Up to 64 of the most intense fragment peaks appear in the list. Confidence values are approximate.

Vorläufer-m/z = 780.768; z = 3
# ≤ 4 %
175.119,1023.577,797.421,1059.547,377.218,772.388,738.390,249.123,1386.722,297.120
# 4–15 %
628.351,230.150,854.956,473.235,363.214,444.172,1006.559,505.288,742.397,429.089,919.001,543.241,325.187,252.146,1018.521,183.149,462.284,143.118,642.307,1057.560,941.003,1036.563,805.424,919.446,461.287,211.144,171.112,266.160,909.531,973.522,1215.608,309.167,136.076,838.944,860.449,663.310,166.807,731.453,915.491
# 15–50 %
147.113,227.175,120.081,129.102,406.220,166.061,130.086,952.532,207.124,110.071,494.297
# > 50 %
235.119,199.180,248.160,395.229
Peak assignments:
imm H	110.07
imm F	120.08
a1	129.10
y1-NH3	130.09
y1	147.11
y2-H2O	230.15
y2	248.16
int PHK	363.21
y3-H2O	377.22
y3	395.23
int PHKV	462.28
y4	494.30
b6	731.45
int PHKVFE	738.39
y14^2	805.42
y15^2	854.96
b16-NH3^2	915.49
y16^2	919.00
y9	1006.56
Putative IDs:
1. [Carbamyl]-LLPHKVFEGNRPTNSIVFTK (90%)
Modifications: carbamylation on the N-terminus | Elemental formula: C107H170N30O29 | Calculated mass: 2339.2750 Da | Cleavages seen: 8 of 19 | From protein: Glucose-6-phosphate isomerase (GPI, P06744) | Order not shown by the fragments: L1-H4, F7-R11, P12-I16

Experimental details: Sample species: Homo sapiens. The sample: clinical group: histologically normal; time: adult; material: monocytes; extract: SDS-PAGE gel protein fractionation; method: gel fractionation, LTQ Orbitrap Velos; fraction: 19. Digestion was done with trypsin. The method of fragmentation was HCD.